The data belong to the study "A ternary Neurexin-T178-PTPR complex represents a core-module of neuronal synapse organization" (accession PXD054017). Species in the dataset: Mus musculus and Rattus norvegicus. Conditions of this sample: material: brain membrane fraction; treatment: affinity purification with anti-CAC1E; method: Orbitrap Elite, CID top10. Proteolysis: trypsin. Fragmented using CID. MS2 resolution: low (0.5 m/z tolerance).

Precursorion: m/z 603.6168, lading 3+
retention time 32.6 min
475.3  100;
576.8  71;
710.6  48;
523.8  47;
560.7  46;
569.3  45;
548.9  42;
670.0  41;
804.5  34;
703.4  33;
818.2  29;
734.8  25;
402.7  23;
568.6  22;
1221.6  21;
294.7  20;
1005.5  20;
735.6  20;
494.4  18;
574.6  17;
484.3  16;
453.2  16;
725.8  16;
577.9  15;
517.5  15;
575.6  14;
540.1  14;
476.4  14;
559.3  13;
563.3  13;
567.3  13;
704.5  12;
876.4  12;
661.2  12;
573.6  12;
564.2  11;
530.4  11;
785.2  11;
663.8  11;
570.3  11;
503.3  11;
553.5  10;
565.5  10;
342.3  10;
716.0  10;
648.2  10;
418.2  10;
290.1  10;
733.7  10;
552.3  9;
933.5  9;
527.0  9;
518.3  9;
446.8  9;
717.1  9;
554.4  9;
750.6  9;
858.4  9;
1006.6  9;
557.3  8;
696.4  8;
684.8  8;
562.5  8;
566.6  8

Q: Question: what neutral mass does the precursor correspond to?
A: 1807.829 Da, obtained as 3 × (m/z − 1.00728).

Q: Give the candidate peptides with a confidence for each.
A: [-17.0265]-QETENKYETDLGKDR
Chance of being right: 99%

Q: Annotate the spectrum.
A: 290.1 is y2; 294.7 is y5++; 342.3 is b3; 402.7 is y7++; 418.2 is y3; 453.2 is b4-H2O; 475.3 is y4; 476.4 is y4 M+1; 494.4 is b8-H2O++; 503.3 is b8++; 523.8 is y13+++; 548.9 is y9++; 557.3 is a5; 567.3 is b5-H2O; 670.0 is y11++; 696.4 is b12++ or b6-NH3; 703.4 is y6; 704.5 is y6 M+1; 734.8 is y12++; 785.2 is y13++; 804.5 is y7; 818.2 is b14++; 858.4 is b7-H2O; 876.4 is b7; 933.5 is y8; 1005.5 is b8; 1006.6 is b8 M+1; 1221.6 is b10